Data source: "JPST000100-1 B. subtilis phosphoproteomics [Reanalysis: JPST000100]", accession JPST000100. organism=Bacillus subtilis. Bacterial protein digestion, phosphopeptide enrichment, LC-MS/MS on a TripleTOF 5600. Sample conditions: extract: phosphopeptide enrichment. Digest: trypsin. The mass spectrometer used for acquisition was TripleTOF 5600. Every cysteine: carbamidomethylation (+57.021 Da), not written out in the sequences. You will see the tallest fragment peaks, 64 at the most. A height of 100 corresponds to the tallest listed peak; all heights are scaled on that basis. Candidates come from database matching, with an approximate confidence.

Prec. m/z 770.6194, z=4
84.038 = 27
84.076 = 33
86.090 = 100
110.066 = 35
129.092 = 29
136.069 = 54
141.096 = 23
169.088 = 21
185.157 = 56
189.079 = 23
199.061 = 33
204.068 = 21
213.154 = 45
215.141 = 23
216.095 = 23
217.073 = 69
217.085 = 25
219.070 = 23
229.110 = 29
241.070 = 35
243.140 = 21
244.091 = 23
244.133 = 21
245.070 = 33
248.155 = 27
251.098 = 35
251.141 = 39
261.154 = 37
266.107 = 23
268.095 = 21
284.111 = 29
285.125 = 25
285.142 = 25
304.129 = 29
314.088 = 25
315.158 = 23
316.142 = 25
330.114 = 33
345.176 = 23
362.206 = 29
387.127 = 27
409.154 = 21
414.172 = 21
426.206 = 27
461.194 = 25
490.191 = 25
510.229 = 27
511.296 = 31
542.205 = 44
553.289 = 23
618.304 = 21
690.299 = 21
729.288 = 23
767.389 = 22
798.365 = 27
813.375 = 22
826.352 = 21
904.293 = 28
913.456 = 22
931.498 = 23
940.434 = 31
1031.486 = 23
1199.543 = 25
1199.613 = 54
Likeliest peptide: VLEAM[Oxidation]GVDYIDESEVLTPADEEFHLNK [0.60]
Assigned peaks: {"244.133": "y2-17", "261.154": "y2", "511.296": "y4", "767.389": "b8-64", "813.375": "b8-18", "1031.486": "y8"}